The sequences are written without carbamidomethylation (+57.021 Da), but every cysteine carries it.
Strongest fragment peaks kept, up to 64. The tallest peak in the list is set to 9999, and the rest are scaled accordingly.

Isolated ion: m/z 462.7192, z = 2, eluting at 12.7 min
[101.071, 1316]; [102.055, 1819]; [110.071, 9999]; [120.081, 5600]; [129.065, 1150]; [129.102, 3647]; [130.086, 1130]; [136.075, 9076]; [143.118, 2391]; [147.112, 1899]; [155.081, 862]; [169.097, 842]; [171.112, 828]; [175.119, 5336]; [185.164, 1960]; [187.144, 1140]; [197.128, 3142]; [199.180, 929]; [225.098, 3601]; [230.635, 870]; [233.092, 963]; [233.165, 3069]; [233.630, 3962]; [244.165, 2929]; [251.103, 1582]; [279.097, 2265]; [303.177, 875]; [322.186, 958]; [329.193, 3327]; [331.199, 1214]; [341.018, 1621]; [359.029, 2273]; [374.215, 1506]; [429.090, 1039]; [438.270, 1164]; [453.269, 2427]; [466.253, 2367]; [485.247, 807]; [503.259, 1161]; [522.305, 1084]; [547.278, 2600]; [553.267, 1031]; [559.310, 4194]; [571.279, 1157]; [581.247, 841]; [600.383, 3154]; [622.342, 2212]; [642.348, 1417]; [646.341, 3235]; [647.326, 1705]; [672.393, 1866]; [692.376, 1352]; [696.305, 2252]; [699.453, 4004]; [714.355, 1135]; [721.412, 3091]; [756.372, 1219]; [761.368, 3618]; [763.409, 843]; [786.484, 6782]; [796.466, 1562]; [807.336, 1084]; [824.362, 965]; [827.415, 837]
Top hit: YDVTDSPK (secure)
Mods: none
Error: +0.2 ppm
Share of listed intensity explained: 23%
Cleavages seen: 6 of 7
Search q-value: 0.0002
Species: Homo sapiens
Neutral mass: 923.424 Da
Residues whose order the peaks leave open: T4-D5
Annotated peaks:
147.112  y1
244.165  y2
331.199  y3
547.278  y5
646.341  y6
761.368  y7
279.097  b2
129.102  y1-H2O
130.086  y1-NH3
251.103  a2
136.075  immonium Y

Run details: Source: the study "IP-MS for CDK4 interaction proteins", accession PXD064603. In terms of species, the sample is from Homo sapiens. Sample conditions: strain: HEK-293T; material: cells; genotype: Flag-CDK4 overexpression; treatment: anti-Flag immunoprecipitation; time: 48 h after transfection; extract: Flag M2-agarose pull-down, SDS-PAGE. Peptides were generated by digestion with trypsin. Mass spectrometer: Orbitrap Fusion Lumos. Fragmentation method: HCD.